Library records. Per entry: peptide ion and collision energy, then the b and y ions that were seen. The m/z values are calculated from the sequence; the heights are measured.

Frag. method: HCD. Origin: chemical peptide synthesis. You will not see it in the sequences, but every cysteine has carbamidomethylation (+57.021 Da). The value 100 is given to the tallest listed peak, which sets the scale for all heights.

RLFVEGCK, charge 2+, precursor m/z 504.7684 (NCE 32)
[147.1128,79.0] (y1)
[270.1924,7.0] (b2)
[307.1435,39.0] (y2)
[323.1896,9.0] (b5++)
[351.7003,4.0] (b6++)
[364.1649,64.0] (y3)
[417.2609,24.0] (b3)
[493.2075,19.0] (y4)
[516.3293,55.0] (b4)
[592.2759,10.0] (y5)
[645.3719,100.0] (b5)
[702.3933,91.0] (b6)
[739.3444,11.0] (y6)
[852.4284,8.0] (y7)
[862.4240,55.0] (b7)

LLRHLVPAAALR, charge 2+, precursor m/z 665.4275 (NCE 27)
[175.1190,81.0] (y1)
[227.1754,23.0] (b2)
[288.2030,10.0] (y2)
[383.2765,76.0] (b3)
[430.2773,10.0] (y4)
[474.2929,14.0] (y9++)
[521.8297,27.0] (b10++)
[552.3434,15.0] (y10++)
[598.3671,44.0] (y6)
[697.4355,21.0] (y7)
[732.4879,50.0] (b6)
[810.5196,19.0] (y8)
[947.5785,100.0] (y9)
[971.6149,13.0] (b9)
[1155.7361,56.0] (b11)

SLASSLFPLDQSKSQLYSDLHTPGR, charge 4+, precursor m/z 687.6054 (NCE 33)
[175.1190,7.0] (y1)
[201.1234,100.0] (b2)
[232.1404,2.0] (y2)
[272.1605,23.0] (b3)
[284.1535,12.0] (y5++)
[329.1932,57.0] (y3)
[340.6956,8.0] (y6++)
[359.1925,13.0] (b4)
[398.2090,3.0] (y7++)
[430.2408,41.0] (y4)
[441.7250,5.0] (y8++)
[446.2245,2.0] (b5)
[523.2567,9.0] (y9++)
[559.3086,5.0] (b6)
[567.2997,34.0] (y5)
[579.7988,2.0] (y10++)
[611.3026,5.0] (y16+++)
[643.8280,1.0] (y11++)
[648.9973,5.0] (y17+++)
[680.3839,28.0] (y6)
[681.3482,72.0] (y18+++)
[730.3710,23.0] (y19+++)
[731.3828,8.0] (b14++)
[751.3915,4.0] (y13++)
[794.9075,7.0] (y14++)
[795.4108,17.0] (y7)
[858.4343,2.0] (b24+++)
[858.9368,8.0] (y15++)
[882.4428,25.0] (y8)
[916.4503,18.0] (y16++)
[972.9923,10.0] (y17++)
[1021.5187,68.0] (y18++)
[1045.5061,23.0] (y9)
[1095.0529,10.0] (y19++)
[1151.5950,1.0] (y20++)
[1158.5902,9.0] (y10)
[1159.5994,6.0] (b11)
[1286.6488,4.0] (y11)
[1373.6808,12.0] (y12)
[1501.7758,2.0] (y13)
[1588.8077,3.0] (y14)
[1589.8170,2.0] (b15)

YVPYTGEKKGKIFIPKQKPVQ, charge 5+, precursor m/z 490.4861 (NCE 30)
[147.0764,60.0] (y1)
[236.1499,43.3] (y4++)
[246.1448,6.7] (y2)
[263.1390,56.7] (b2)
[343.1976,26.7] (y3)
[412.7531,90.0] (y7++)
[455.5906,13.3] (b12+++)
[469.2951,6.7] (y8++)
[471.2926,13.3] (y4)
[504.3204,10.0] (y13+++)
[542.8293,50.0] (y9++)
[547.0188,23.3] (y14+++)
[599.3511,36.7] (y5)
[609.0401,13.3] (y16+++)
[642.7227,100.0] (y17+++)
[682.8823,13.3] (b12++)
[691.9296,26.7] (y12++)
[697.0771,80.0] (y18+++)
[727.4461,13.3] (y6)
[729.4280,13.3] (y19+++)
[755.9771,10.0] (y13++)
[824.4988,86.7] (y7)
[989.5616,3.3] (b17++)
[1084.6514,3.3] (y9)

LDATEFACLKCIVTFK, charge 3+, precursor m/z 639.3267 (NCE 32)
[147.1128,24.0] (y1)
[229.1183,100.0] (b2)
[294.1812,31.0] (y2)
[300.1554,13.0] (b3)
[395.2289,42.0] (y3)
[401.2031,4.0] (b4)
[448.2571,1.0] (y7++)
[494.2973,15.0] (y4)
[530.2457,1.0] (b5)
[584.8145,16.0] (y9++)
[607.3813,5.0] (y5)
[620.3331,30.0] (y10++)
[693.8672,64.0] (y11++)
[758.3885,52.0] (y12++)
[767.4120,24.0] (y6)
[808.9124,55.0] (y13++)
[844.4310,90.0] (y14++)
[895.5070,22.0] (y7)
[901.9444,70.0] (y15++)
[908.3818,2.0] (b8)
[1008.5911,12.0] (y8)
[1168.6217,20.0] (y9)
[1239.6588,15.0] (y10)
[1309.5916,2.0] (b11)
[1386.7272,8.0] (y11)
[1515.7698,2.0] (y12)

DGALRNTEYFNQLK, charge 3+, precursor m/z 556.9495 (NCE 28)
[147.1128,21.0] (y1)
[173.0557,50.0] (b2)
[244.0928,30.0] (b3)
[260.1969,13.0] (y2)
[314.1641,1.0] (b6++)
[325.1870,10.0] (y5++)
[357.1768,5.0] (b4)
[364.6879,13.0] (b7++)
[388.2554,7.0] (y3)
[406.7187,24.0] (y6++)
[429.2092,10.0] (b8++)
[502.2984,40.0] (y4)
[510.7409,3.0] (b9++)
[513.2780,6.0] (b5)
[627.3209,12.0] (b6)
[649.3668,77.0] (y5)
[656.8359,27.0] (y10++)
[713.3779,69.0] (y11++)
[728.3686,21.0] (b7)
[748.8964,32.0] (y12++)
[777.4072,11.0] (y13++)
[812.4301,100.0] (y6)
[857.4112,43.0] (b8)
[941.4727,10.0] (y7)
[1020.4745,11.0] (b9)

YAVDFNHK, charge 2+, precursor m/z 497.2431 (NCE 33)
[147.1128,43.0] (y1)
[235.1077,100.0] (b2)
[273.1452,2.0] (y4++)
[284.1717,47.0] (y2)
[330.6586,3.0] (y5++)
[334.1761,2.0] (b3)
[380.1928,18.0] (y6++)
[398.2146,23.0] (y3)
[415.7114,8.0] (y7++)
[545.2831,51.0] (y4)
[660.3100,96.0] (y5)
[759.3784,98.0] (y6)
[830.4155,61.0] (y7)

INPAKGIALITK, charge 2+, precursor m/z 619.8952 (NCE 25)
[147.1128,4.0] (y1)
[228.1343,16.0] (b2)
[248.1605,9.0] (y2)
[325.1870,1.0] (b3)
[361.2445,2.0] (y3)
[396.2242,4.0] (b4)
[422.2867,1.0] (y8++)
[474.3286,1.0] (y4)
[506.3317,100.0] (y10++)
[545.3657,3.0] (y5)
[563.3531,16.0] (y11++)
[658.4498,1.0] (y6)
[715.4713,15.0] (y7)
[843.5662,6.0] (y8)
[878.5458,2.0] (b9)
[914.6033,2.0] (y9)
[991.6299,3.0] (b10)
[1011.6561,23.0] (y10)
[1092.6776,1.0] (b11)

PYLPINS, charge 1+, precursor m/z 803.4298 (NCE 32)
[220.0928,41.0] (y2)
[261.1234,77.0] (b2)
[333.1768,7.0] (y3)
[374.2074,23.0] (b3)
[430.2296,100.0] (y4)
[471.2602,17.0] (b4)
[543.3137,17.0] (y5)
[584.3442,5.0] (b5)

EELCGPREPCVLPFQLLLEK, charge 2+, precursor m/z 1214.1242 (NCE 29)
[147.1128,8.0] (y1)
[276.1554,15.0] (y2)
[389.2395,35.0] (y3)
[502.3235,31.0] (y4)
[615.4076,12.0] (y5)
[664.2921,16.0] (b11++)
[720.8342,12.0] (b12++)
[743.4662,5.0] (y6)
[769.3605,7.0] (b13++)
[842.3825,8.0] (b7)
[842.8947,5.0] (b14++)
[906.9240,25.0] (b15++)
[963.4661,45.0] (b16++)
[971.4251,17.0] (b8)
[987.5873,47.0] (y8)
[1020.0081,23.0] (b17++)
[1076.5502,10.0] (b18++)
[1085.0815,13.0] (y18++)
[1100.6714,8.0] (y9)
[1141.0714,8.0] (b19++)
[1228.5085,3.0] (b10)
[1327.5769,19.0] (b11)
[1440.6610,100.0] (b12)
[1456.8232,7.0] (y12)
[1684.7822,6.0] (b14)
[1812.8407,8.0] (b15)
[1925.9248,5.0] (b16)

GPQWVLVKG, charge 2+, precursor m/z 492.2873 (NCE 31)
[155.0815,39.0] (b2)
[204.1343,100.0] (y2)
[283.1401,35.0] (b3)
[303.2027,37.0] (y3)
[415.2502,5.0] (y7++)
[416.2867,48.0] (y4)
[454.7713,3.0] (b8++)
[463.7766,48.0] (y8++)
[469.2194,20.0] (b4)
[515.3552,50.0] (y5)
[568.2878,16.0] (b5)
[681.3719,24.0] (b6)
[701.4344,75.0] (y6)
[780.4403,21.0] (b7)
[829.4930,37.0] (y7)

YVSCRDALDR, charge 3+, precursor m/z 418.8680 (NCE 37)
[175.1190,100.0] (y1)
[263.1390,4.0] (b2)
[290.1459,10.0] (y2)
[373.2012,6.0] (y6++)
[403.2299,10.0] (y3)
[453.2165,8.0] (y7++)
[474.2671,38.0] (y4)
[496.7325,99.0] (y8++)
[546.2667,41.0] (y9++)
[589.2940,30.0] (y5)

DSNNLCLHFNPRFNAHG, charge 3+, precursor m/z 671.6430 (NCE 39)
[203.0663,35.0] (b2)
[213.0982,100.0] (y2)
[284.1353,13.0] (y3)
[317.1092,13.0] (b3)
[398.1783,5.0] (y4)
[399.7039,6.0] (y7++)
[431.1521,21.0] (b4)
[456.7254,6.0] (y8++)
[530.2596,19.0] (y9++)
[544.2361,16.0] (b5)
[545.2466,17.0] (y5)
[598.7891,51.0] (y10++)
[701.3478,9.0] (y6)
[735.3464,13.0] (y12++)
[791.8884,6.0] (y13++)
[798.4006,69.0] (y7)
[865.3968,3.0] (b14++)
[912.4435,56.0] (y8)
[1059.5118,83.0] (y9)
[1196.5708,31.0] (y10)
[1309.6549,7.0] (y11)